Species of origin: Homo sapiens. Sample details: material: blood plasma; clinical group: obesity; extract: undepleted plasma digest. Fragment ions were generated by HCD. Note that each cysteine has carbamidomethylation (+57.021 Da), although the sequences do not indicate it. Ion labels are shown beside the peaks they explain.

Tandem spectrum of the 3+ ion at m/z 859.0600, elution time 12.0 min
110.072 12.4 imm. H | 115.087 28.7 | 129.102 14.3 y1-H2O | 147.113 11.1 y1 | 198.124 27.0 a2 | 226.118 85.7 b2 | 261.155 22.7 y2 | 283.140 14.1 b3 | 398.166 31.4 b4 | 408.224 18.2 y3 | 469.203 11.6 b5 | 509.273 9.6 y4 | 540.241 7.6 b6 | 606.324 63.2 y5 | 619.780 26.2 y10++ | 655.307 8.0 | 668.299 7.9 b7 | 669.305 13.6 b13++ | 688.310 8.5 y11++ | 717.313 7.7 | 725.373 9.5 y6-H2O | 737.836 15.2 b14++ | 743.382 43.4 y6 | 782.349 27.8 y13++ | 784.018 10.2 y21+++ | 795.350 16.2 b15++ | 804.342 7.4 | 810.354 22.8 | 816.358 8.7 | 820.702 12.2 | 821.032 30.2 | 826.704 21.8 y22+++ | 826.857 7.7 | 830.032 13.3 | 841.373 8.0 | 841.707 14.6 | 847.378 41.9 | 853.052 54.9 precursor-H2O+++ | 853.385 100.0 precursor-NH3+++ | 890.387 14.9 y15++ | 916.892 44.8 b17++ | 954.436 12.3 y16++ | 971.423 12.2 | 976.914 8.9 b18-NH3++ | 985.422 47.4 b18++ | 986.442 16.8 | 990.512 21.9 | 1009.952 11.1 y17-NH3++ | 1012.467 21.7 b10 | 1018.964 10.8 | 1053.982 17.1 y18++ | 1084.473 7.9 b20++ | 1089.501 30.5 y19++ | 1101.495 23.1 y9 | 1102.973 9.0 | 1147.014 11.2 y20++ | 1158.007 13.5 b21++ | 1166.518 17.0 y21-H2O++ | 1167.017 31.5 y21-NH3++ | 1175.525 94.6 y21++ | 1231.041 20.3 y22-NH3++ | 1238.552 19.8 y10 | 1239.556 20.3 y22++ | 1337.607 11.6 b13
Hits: {"PQGDAAQKTDTSHHDQDHPTFNK": "99%"}
PTMs: none
Chemical formula: C107H159N35O40
Monoisotopic mass: 2574.1484 Da
Share of listed intensity explained: 80%
Bonds covered: 19 of 22
Source protein: Alpha-1-antitrypsin (SERPINA1, P01009)
Location: 27-49
Protein's organism: Homo sapiens
Neutral mass: 2574.158 Da
Stretches of unproven order: T9-D10, T11-S12, Q16-D17